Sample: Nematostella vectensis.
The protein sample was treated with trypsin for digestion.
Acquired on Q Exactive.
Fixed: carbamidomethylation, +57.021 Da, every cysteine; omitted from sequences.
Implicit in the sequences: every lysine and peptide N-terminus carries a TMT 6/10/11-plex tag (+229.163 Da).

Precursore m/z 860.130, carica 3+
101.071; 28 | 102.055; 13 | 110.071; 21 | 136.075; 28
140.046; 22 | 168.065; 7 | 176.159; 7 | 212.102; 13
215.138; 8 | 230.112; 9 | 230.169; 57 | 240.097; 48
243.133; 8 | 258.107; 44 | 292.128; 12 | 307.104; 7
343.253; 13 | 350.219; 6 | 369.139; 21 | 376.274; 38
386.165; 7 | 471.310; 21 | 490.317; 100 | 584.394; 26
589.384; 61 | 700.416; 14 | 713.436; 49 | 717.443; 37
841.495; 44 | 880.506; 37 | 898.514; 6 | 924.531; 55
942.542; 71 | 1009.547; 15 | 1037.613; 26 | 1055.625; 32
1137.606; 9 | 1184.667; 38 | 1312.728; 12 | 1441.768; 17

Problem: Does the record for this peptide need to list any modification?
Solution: No.

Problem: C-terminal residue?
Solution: It is lysine (K).

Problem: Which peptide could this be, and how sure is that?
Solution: IQLEQTLEQEQEYQVNK, confident, 99%

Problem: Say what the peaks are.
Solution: 376.274 = y1, 490.317 = y2, 589.384 = y3, 717.443 = y4, 880.506 = y5, 1009.547 = y6, 1137.606 = y7, 343.253 = b1, 471.310 = b2, 584.394 = b3, 713.436 = b4, 841.495 = b5, 942.542 = b6, 1055.625 = b7, 1184.667 = b8, 1312.728 = b9, 1441.768 = b10, 700.416 = y4-NH3, 924.531 = b6-H2O, 1037.613 = b7-H2O, 212.102 = int. QT-H2O, 215.138 = int. TL, 230.112 = int. QT, 240.097 = int. EQ-H2O, 243.133 = int. LE, 258.107 = int. EQ, 292.128 = int. YQ, 386.165 = int. QEQ, 101.071 = Q immonium, 102.055 = E immonium, 136.075 = Y immonium, 230.169 = intact tag

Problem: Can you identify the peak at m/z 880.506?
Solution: Peak m/z 880.506 -> y5: the last 5 residues (YQVNK), charge 1+.